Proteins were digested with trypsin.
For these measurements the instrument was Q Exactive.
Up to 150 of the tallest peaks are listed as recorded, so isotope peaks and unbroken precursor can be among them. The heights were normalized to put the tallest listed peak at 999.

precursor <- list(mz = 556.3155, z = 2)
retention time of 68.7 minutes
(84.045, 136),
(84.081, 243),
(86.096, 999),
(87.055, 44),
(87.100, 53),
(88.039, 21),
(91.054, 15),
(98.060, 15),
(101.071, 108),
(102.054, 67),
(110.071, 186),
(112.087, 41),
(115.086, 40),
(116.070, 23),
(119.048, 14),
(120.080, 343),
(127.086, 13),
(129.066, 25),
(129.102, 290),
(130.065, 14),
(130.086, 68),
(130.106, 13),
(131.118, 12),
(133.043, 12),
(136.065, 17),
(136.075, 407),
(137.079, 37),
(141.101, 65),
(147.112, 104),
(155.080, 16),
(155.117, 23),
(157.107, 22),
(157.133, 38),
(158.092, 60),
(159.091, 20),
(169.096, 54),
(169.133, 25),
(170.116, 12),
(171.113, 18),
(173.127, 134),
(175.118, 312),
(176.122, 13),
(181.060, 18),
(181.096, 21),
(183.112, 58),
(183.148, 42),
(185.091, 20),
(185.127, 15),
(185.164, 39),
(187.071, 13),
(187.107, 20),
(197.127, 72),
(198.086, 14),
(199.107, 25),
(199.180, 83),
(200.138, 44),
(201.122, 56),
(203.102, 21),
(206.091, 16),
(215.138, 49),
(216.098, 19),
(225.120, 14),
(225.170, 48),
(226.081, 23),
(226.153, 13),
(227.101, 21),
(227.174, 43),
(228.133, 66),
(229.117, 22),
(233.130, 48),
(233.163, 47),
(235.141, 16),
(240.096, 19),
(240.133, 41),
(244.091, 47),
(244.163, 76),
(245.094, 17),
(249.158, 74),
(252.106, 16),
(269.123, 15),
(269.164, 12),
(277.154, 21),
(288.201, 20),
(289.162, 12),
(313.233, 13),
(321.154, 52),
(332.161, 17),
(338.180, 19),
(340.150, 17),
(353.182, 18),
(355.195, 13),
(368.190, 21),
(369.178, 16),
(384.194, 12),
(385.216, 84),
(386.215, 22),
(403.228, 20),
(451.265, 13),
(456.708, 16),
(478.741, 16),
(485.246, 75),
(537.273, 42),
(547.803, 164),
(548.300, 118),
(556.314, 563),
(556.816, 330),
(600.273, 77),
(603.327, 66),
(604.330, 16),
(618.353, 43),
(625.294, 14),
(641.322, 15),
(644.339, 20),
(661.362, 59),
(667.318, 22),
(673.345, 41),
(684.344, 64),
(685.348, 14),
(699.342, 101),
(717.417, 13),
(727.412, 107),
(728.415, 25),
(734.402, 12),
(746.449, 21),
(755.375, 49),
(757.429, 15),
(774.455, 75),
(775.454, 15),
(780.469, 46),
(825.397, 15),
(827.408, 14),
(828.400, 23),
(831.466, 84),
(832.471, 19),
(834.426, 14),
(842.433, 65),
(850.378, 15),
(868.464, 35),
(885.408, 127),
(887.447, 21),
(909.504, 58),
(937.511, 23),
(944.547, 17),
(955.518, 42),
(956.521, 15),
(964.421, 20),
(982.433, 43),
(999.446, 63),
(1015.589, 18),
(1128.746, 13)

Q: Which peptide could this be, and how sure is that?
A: RIDYILYR
Chance of being right: 99%

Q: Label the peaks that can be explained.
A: y1 = 175.118, y2 = 338.180, y3 = 451.265, y5 = 727.412, y6 = 842.433, y7 = 955.518, b3 = 385.216, b5 = 661.362, b6 = 774.455, b7 = 937.511, y1-H2O = 157.107, y1-NH3 = 158.092, y2-NH3 = 321.154, y6-NH3 = 825.397, b3-NH3 = 368.190, b5-NH3 = 644.339, b6-NH3 = 757.429, a6 = 746.449, p-NH3^2+ = 547.803, p^2+ = 556.314, immonium L/I = 86.096, immonium D = 88.039, immonium R-NH3 = 112.087, immonium Y = 136.075, immonium L/I 13C = 87.100, immonium Y 13C = 137.079, y1 13C = 176.122, p-NH3^2+ 13C = 548.300, p^2+ 13C = 556.816, y5 13C = 728.415, b6 13C = 775.454, y7 13C = 956.521